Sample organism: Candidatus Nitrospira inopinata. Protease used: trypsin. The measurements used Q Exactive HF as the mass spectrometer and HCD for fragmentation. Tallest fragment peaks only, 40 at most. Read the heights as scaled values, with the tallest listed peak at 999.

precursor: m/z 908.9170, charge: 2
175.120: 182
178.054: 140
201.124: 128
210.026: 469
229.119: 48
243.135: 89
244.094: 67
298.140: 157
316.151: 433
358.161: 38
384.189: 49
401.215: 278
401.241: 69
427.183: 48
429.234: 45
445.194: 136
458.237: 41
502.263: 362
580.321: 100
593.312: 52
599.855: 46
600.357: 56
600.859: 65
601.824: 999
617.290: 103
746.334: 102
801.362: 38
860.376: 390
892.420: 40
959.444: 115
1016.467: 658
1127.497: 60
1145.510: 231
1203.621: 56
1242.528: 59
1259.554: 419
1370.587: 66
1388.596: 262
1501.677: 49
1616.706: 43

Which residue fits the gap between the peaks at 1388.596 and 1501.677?
The separation is 113.081, consistent with leucine or isoleucine (L/I) at residue mass 113.084.

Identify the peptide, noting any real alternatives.
ISDLENEGVNEDTPER
Est. probability: 99%
Runners-up: none

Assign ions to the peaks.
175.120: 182 y(1)+
178.054: 140 ?
201.124: 128 b(2)+
210.026: 469 ?
229.119: 48 internal DL
243.135: 89 internal LE
244.094: 67 internal EN
298.140: 157 b(3)-H2O+
316.151: 433 b(3)+
358.161: 38 internal DLE
384.189: 49 y(3)-NH3+
401.215: 278 y(3)+
401.241: 69 a(4)+
427.183: 48 ?
429.234: 45 b(4)+
445.194: 136 internal SDLE
458.237: 41 ?
502.263: 362 y(4)+
580.321: 100 ?
593.312: 52 ?
599.855: 46 ?
600.357: 56 ?
600.859: 65 ?
601.824: 999 ?
617.290: 103 y(5)+
746.334: 102 y(6)+
801.362: 38 b(7)+
860.376: 390 y(7)+
892.420: 40 ?
959.444: 115 y(8)+
1016.467: 658 y(9)+
1127.497: 60 y(10)-H2O+
1145.510: 231 y(10)+
1203.621: 56 ?
1242.528: 59 y(11)-NH3+
1259.554: 419 y(11)+
1370.587: 66 y(12)-H2O+
1388.596: 262 y(12)+
1501.677: 49 y(13)+
1616.706: 43 y(14)+